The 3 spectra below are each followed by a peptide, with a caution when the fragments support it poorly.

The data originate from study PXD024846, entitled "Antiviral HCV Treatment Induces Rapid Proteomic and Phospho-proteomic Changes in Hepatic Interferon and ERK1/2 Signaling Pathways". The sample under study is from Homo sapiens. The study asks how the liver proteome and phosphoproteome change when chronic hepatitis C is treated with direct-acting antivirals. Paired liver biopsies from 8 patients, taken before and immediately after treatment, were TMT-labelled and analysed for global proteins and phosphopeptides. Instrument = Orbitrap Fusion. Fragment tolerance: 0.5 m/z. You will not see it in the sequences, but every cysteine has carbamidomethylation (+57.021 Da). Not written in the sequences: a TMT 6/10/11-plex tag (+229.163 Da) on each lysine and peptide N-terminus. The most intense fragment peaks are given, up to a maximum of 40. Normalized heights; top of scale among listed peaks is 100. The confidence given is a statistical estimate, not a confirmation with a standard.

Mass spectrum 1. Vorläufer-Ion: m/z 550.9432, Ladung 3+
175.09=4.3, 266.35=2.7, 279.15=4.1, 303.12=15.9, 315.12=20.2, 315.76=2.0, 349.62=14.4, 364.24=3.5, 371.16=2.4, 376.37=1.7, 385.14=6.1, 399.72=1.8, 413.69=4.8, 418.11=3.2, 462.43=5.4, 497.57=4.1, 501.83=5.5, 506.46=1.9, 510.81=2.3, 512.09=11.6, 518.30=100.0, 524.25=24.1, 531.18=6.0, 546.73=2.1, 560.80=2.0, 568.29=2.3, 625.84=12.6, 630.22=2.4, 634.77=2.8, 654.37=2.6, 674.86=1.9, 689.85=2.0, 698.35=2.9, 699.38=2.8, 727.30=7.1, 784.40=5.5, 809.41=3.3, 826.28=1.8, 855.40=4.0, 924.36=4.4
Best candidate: RQDS[Phospho]AGPVLDGAR (99%)
Bonds covered: 9 of 12
Species: Homo sapiens
Matched peaks: p-H3PO4^3 518.30 | b3^2 315.12 | y3 303.12 | b4-H3PO4^2 349.62 | b10-H3PO4^2 625.84 | y10^2 or b8-H3PO4^2 512.09 | y7 727.30 | b5-H3PO4^2 385.14 | y5 531.18 | y8 784.40 | b7-H3PO4^2 462.43 | b6-H3PO4^2 413.69 | b6 924.36 | y1 175.09 | y9 855.40 | y7^2 364.24 | y4 418.11 | b4-H3PO4 698.35 | b11-H3PO4^2 654.37 | y6 630.22 | b9-H3PO4^2 568.29 | b12-H3PO4^2 689.85 | b6-H3PO4 826.28

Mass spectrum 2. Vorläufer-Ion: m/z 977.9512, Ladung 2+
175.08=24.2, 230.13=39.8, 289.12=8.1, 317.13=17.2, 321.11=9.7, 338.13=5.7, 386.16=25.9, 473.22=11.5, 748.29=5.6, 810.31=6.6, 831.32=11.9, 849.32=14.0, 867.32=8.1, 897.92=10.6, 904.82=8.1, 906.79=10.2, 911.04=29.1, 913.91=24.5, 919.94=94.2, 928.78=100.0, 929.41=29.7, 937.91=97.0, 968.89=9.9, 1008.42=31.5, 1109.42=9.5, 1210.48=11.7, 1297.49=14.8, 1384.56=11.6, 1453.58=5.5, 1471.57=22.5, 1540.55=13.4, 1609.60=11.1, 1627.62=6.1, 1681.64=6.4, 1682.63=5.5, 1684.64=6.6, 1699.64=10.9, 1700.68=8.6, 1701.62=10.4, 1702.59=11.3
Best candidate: SS[Phospho]SSSTTPTSANSLYR (65%); else SSS[Phospho]SSTTPTSANSLYR (20%); else SSSS[Phospho]STTPTSANSLYR (10%)
The fragments leave the site open.
Species: Homo sapiens
Matched peaks (top candidate): p-H3PO4^2 928.78 | y9 1008.42 | b2-H3PO4 386.16 | y1 175.08 | y14 1471.57 | b1 317.13 | y12 1297.49 | b7-H3PO4 849.32 | y15-H3PO4 1540.55 | y11 1210.48 | y13 1384.56 | b3-H3PO4 473.22 | p-H2O^2 968.89 | y2-NH3 321.11 | y10 1109.42 | a1 289.12 | y7 810.31 | y2 338.13 | b6-H3PO4 748.29 | y14-H2O 1453.58

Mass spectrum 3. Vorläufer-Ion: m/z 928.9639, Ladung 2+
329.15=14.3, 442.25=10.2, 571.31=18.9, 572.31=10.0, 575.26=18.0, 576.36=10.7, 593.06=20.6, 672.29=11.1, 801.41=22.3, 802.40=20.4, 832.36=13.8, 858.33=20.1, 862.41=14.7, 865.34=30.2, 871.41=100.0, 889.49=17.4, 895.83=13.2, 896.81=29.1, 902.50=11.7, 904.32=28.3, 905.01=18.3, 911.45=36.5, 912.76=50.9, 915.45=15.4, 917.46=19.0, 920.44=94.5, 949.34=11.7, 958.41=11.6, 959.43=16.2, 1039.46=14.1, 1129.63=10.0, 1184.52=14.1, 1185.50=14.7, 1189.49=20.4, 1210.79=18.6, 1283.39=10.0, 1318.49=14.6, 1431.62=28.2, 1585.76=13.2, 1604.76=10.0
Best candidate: VLETEGS[Phospho]QESTVIR (98%)
Bonds covered: 8 of 13
Species: Homo sapiens
Matched peaks: b5 801.41 | b6 858.33 | b3 571.31 | y5 575.26 | y10 1185.50 | b1 329.15 | b9-H3PO4 1184.52 | y9-NH3 1039.46 | y7 832.36 | y9-H3PO4 958.41 | b4 672.29 | b2 442.25